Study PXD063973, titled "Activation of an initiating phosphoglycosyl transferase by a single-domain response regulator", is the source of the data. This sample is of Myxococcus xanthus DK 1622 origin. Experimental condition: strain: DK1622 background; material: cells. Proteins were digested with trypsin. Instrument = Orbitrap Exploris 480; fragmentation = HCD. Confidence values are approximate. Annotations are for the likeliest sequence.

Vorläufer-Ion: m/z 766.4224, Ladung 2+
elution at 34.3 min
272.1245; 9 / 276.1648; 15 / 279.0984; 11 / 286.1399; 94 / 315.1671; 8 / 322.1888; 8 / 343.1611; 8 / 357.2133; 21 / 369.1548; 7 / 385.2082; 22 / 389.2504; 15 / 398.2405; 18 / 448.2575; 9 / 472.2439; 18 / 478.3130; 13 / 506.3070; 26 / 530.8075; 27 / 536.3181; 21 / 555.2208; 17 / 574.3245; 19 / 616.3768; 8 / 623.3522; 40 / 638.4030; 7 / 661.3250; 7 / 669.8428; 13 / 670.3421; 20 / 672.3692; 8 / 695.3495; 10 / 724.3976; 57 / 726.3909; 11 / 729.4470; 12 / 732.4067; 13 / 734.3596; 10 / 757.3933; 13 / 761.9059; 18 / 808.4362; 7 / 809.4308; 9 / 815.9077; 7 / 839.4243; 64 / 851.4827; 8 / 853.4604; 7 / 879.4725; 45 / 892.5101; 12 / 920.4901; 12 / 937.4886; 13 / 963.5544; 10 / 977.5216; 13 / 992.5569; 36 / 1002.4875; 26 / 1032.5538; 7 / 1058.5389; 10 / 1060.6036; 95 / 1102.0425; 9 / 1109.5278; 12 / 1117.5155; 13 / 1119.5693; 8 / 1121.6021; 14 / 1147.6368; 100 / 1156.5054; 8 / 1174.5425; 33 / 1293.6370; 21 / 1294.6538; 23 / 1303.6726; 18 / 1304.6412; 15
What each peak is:
- 616.3768: y5
- 729.4470: y6
- 892.5101: y7
- 963.5544: y8
- 1060.6036: y9
- 530.8075: y9 2+
- 1147.6368: y10
- 574.3245: y10 2+
- 286.1399: b3
- 385.2082: b4
- 472.2439: b5
- 357.2133: a4
- 672.3692: PAYLNL internal
Putative IDs:
1. DLGVSPAYLNLIEK | confident
Modified residues: none; Chemical formula: C70H114N16O22; Calculated monoisotopic mass: 1530.8294 Da; Mass error: +0.6 ppm; Explained intensity: 35%; Cleavages seen: 7 of 13; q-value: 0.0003; Species: Myxococcus xanthus; Stretches of unproven order: D1-G3, N10-K14
Probably co-isolated: AILAHPEFIEGDYDTSFLTR (3+), giving y2 276.1648, y3 389.2504, b5 506.3070, y4 536.3181, y5 623.3522, y6 724.3976, b7 732.4067, y7 839.4243, b8 879.4725, b9 992.5569, y8 1002.4875, y9 1117.5155, b10 1121.6021, y10 1174.5425